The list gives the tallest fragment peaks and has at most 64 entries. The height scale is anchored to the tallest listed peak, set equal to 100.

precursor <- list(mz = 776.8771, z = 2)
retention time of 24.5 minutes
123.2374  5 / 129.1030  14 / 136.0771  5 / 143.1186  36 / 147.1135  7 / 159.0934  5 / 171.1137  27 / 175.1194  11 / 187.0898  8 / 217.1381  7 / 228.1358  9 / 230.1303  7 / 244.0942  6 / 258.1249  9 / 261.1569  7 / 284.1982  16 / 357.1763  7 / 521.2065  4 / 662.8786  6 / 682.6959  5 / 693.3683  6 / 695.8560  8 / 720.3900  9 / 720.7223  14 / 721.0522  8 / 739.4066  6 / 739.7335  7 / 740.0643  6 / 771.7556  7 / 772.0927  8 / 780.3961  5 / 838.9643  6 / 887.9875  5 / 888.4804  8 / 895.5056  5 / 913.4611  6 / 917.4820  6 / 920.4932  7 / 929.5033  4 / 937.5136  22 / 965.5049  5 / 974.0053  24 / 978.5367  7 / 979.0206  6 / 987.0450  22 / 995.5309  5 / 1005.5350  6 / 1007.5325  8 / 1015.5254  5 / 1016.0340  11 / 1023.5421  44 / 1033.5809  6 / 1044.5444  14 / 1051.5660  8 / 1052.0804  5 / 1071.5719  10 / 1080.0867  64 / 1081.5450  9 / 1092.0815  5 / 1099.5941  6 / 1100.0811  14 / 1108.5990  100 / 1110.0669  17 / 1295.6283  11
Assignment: AWSNSNLQQEFTK - 0.90
Calculated mass: 1551.7318 Da; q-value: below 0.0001; From protein: Uncharacterized protein (DEACI_0572, A0A8S0VVP9); Protein's organism: Acididesulfobacillus acetoxydans; Neutral mass: 1551.740 Da; Order not fixed by the main ion series: A1-W2, S3-L7, Q8-T12
Annotated peaks: 147.1135 y1, 780.3961 y6, 1295.6283 y11, 258.1249 b2, 129.1030 y1-H2O, 230.1303 a2, 159.0934 W immonium

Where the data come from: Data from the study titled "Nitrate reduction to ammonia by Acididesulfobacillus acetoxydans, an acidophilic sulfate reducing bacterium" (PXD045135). Organism(s): Acididesulfobacillus acetoxydans. Conditions of this sample: strain: DSM 29876; material: cells; medium: anoxic basal medium with glycerol and yeast extract; time: mid-exponential phase; treatment: sulfate as electron acceptor (20 mM sulfate). Protease: trypsin. Fragmentation by HCD; spectra measured on Orbitrap Exploris 480.